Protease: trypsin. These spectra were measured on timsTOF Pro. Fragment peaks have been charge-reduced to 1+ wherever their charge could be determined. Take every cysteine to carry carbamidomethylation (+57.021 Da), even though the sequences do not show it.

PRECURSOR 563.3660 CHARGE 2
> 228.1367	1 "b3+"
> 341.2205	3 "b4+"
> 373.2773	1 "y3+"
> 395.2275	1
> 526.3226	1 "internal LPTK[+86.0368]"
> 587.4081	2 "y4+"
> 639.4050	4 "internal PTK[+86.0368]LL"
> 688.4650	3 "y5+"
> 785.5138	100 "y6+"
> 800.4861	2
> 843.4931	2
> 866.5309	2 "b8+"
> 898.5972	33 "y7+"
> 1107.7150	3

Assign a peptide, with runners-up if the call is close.
AGVLPTK[+86.0368]LLK (good, 90%)

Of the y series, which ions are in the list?
y3, y4, y5, y6 and y7.